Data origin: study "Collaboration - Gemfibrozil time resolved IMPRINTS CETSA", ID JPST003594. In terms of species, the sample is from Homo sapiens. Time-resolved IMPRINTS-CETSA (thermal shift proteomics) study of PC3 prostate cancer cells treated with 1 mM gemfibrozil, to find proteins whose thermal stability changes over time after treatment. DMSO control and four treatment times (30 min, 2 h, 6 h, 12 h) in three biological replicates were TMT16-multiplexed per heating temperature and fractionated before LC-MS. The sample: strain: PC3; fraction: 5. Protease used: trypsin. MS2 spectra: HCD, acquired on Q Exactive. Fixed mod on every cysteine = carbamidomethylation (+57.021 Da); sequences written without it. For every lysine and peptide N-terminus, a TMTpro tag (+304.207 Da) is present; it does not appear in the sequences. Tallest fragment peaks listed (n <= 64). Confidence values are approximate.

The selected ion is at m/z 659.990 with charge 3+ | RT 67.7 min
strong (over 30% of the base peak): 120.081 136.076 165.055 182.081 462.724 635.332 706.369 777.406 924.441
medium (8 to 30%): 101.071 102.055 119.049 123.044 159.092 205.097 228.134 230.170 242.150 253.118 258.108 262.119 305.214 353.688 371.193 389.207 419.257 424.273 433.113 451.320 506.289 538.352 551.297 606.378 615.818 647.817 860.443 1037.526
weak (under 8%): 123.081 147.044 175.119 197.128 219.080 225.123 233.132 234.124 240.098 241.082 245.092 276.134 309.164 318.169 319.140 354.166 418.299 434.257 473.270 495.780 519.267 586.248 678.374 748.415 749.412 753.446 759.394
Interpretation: NSEAAM(ox)LQELNFGAY
Reliability: 0.99
Elemental formula: C80[13C]7H133N19[15N]2O29S; Calculated monoisotopic mass: 1976.9474 Da; Intensity explained: 66%; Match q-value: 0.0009; Organism: Homo sapiens; Cleavage: one end was not made by the enzyme; Order not shown by the fragments: Q8-G13
Ion assignments: immonium F at 120.08; y1 at 182.08; immonium Y at 136.08; b5 at 777.41; b4 at 706.37; b6 at 924.44; b3 at 635.33; immonium Q at 101.07; b2 at 506.29; internal QE at 258.11; b6-CH4SO at 860.44; b7 at 1037.53; y2 at 253.12; internal LQ at 242.15; b1 at 419.26; internal FG at 205.10; internal LQE at 371.19; immonium E at 102.06; internal NF at 262.12; internal LN at 228.13; intact tag at 305.21; internal QE-H2O at 240.10; a5 at 749.41; internal NF-CO at 234.12; internal FGA at 276.13; internal AM(ox) at 219.08; internal NFG at 319.14; a4 at 678.37; b5-H2O at 759.39